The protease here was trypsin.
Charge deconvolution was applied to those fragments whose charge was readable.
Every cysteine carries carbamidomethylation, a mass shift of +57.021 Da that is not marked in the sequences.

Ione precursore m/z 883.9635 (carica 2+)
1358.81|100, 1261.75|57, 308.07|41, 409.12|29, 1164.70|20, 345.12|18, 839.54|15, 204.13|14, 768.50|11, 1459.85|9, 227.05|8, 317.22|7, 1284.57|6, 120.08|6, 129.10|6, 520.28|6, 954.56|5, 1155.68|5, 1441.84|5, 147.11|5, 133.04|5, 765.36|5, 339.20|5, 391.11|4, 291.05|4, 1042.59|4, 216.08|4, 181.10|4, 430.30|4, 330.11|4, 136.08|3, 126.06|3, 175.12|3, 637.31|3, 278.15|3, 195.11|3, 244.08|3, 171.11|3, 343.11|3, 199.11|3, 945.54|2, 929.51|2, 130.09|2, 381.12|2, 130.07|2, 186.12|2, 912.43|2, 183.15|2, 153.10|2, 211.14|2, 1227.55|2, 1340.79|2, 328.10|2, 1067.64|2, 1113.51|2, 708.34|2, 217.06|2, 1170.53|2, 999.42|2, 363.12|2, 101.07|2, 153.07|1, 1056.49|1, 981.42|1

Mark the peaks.
101.07 (imm Q), 129.10 (y1-H2O), 130.09 (y1-NH3), 133.04 (a1), 147.11 (y1), 171.11 (int(IG)), 181.10 (int(TP-H2O)), 183.15 (int(PL-CO)), 186.12 (y2-H2O), 195.11 (int(PP)), 199.11 (int(TP)), 204.13 (y2), 211.14 (int(PL)), 244.08 (b2-CH4SO), 308.07 (b2), 317.22 (y3), 339.20 (int(PLQ)), 345.12 (b3-CH4SO), 381.12 (a3), 391.11 (b3-H2O), 409.12 (b3), 430.30 (y4), 520.28 (int(PPPLD)), 768.50 (y7), 839.54 (y8), 954.56 (y9), 981.42 (b9-H2O), 999.42 (b9), 1067.64 (y10), 1164.70 (y11), 1261.75 (y12), 1340.79 (y13-H2O), 1358.81 (y13), 1441.84 (y14-H2O), 1459.85 (y14)

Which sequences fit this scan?
CM[+15.9949]TPPPLDAPLQIIGK
Chance of being right: 99%
Also possible: none

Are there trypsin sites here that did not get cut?
Missed cleavages: none.